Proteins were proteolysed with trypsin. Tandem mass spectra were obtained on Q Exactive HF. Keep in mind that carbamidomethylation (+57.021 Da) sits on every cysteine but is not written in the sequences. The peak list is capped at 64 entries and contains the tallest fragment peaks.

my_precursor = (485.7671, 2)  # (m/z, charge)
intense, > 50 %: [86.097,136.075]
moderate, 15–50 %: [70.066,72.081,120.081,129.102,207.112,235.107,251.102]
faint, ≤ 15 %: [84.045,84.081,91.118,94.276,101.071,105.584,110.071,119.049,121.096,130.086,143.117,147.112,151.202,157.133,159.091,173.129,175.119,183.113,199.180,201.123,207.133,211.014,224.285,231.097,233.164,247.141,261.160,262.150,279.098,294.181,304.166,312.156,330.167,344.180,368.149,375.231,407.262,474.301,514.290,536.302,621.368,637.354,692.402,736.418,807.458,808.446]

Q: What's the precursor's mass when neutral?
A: 969.520 Da = 2 × (m/z − 1.00728).

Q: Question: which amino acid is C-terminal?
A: Lysine [K].

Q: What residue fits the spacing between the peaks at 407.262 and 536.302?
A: Difference 129.040, in line with glutamate (E) (residue mass 129.043).

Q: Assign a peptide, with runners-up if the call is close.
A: YAVTELFK
Assignment confidence: 99%

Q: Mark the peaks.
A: 72.08 V immonium; 84.05 E-H2O immonium; 84.08 K-NH3 immonium; 86.10 L/I immonium; 120.08 F immonium; 129.10 y1-H2O; 130.09 y1-NH3; 136.08 Y immonium; 147.11 y1; 173.13 VT-CO internal; 183.11 VT-H2O internal; 201.12 VT internal; 207.11 a2; 231.10 TE internal; 233.16 LF-CO internal; 235.11 b2; 261.16 LF internal; 294.18 y2; 312.16 VTE-H2O internal; 330.17 VTE internal; 344.18 TEL internal; 407.26 y3; 536.30 y4; 637.35 y5; 736.42 y6; 807.46 y7